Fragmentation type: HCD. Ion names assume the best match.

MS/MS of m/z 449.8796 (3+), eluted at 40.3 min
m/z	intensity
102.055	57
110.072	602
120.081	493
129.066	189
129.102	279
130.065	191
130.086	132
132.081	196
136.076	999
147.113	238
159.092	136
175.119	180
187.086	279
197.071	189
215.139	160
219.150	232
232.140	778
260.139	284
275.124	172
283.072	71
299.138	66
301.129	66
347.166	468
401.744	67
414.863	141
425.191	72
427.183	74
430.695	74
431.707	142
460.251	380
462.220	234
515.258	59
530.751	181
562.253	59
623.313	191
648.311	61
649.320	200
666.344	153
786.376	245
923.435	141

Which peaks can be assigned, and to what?
- 136.076: Y immonium
- 232.140: y(2)
- 110.072: H immonium
- 347.166: y(3)
- 460.251: y(4)
- 260.139: a(2)
- 786.376: y(6)
- 462.220: y(7)^2
- 623.313: y(5)
- 530.751: y(8)^2
- 175.119: y(1)
- 275.124: internal-HH
- 923.435: y(7)
- 159.092: W immonium
- 425.191: b(3)
- 301.129: internal-HY
- 562.253: b(4)

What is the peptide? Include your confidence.
TWHHYYLN[Deamidated]GR
Probability correct: 0.99

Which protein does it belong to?
Heparanase (HPSE, Q9Y251), residues 294 to 303.

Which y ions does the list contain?
y1, y2, y3, y4, y5, y6, y7 and y8.

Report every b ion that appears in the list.
b3 and b4.